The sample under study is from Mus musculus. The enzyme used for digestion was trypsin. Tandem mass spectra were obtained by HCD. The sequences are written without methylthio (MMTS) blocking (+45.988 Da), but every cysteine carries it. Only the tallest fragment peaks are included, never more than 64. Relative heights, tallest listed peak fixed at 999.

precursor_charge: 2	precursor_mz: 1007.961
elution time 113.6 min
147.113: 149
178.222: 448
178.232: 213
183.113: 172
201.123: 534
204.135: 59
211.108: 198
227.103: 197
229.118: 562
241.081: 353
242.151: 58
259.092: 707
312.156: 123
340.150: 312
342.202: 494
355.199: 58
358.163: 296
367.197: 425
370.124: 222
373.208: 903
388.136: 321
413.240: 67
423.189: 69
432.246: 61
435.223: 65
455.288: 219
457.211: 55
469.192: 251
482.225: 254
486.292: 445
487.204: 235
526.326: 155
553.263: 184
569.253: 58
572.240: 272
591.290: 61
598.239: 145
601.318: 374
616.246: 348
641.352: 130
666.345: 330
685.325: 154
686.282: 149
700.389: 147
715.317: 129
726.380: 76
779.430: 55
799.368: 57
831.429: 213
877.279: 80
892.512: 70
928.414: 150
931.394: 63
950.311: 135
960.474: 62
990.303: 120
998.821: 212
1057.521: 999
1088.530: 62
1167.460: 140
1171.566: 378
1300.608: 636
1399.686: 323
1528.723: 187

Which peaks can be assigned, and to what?
m/z 147.11: y1
m/z 373.21: y3
m/z 486.29: y4
m/z 601.32: y5
m/z 700.39: y6
m/z 831.43: y7
m/z 960.47: y8
m/z 1057.52: y9
m/z 1171.57: y10
m/z 1300.61: y11
m/z 1399.69: y12
m/z 1528.72: y13
m/z 229.12: b2
m/z 358.16: b3
m/z 487.20: b4
m/z 616.25: b5
m/z 715.32: b6
m/z 355.20: y3-18
m/z 211.11: b2-18
m/z 340.15: b3-18
m/z 469.19: b4-18
m/z 598.24: b5-18
m/z 1167.46: b10-17
m/z 201.12: a2
m/z 227.10: int. PE
m/z 241.08: int. EE-18
m/z 259.09: int. EE
m/z 370.12: int. EEE-18
m/z 388.14: int. EEE
m/z 457.21: int. PEMV
m/z 572.24: int. PEMVD
m/z 685.33: int. PEMVDL

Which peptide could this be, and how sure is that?
EVEEEVENPEMVDLPEK (high)

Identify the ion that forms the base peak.
The peak at m/z 1057.521 is y9: the last 9 residues (PEMVDLPEK), charge 1+.